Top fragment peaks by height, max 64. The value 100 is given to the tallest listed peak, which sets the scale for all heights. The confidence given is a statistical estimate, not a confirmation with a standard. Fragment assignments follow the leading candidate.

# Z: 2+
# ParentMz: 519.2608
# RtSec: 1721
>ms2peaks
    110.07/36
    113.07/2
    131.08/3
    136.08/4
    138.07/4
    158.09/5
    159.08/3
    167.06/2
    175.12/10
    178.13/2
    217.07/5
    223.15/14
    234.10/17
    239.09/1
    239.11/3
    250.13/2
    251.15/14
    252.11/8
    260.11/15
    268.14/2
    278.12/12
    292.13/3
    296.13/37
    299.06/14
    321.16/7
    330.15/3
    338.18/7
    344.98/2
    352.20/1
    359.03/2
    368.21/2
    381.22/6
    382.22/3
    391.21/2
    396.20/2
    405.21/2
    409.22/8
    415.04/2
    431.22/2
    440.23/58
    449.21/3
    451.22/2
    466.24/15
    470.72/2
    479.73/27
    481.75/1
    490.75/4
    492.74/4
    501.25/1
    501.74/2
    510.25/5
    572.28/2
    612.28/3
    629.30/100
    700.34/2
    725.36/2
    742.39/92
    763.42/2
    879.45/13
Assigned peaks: 175.12 y1 | 338.18 y2 | 466.24 y3 | 629.30 y4 | 742.39 y5 | 879.45 y6 | 440.23 y6++ | 490.75 y7++ | 159.08 b2 | 296.13 b3 | 409.22 b4 | 572.28 b5 | 700.34 b6 | 158.09 y1-NH3 | 321.16 y2-NH3 | 449.21 y3-NH3 | 612.28 y4-NH3 | 725.36 y5-NH3 | 481.75 y7-H2O++ | 278.12 b3-H2O | 391.21 b4-H2O | 131.08 a2 | 268.14 a3 | 381.22 a4 | 510.25 p-H2O++ | 223.15 HL-CO internal | 239.11 TH internal | 251.15 HL internal | 292.13 YQ internal | 352.20 THL internal | 405.21 LYQ internal | 110.07 immonium H | 136.08 immonium Y
Ranking:
1. GTHLYQYR: 0.99
Modifications: none; Chemical formula: C47H68N14O13; Calculated monoisotopic mass: 1036.5090 Da; Precursor mass error: -1.9 ppm; Matched intensity: 78%; Protein: StAR-related lipid transfer protein 7, mitochondrial (STARD7, Q9NQZ5); Location: 159-166; Organism: Homo sapiens; Order not fixed by the main ion series: none

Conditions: Sample source (organism): Homo sapiens. Fragmentation mode: HCD.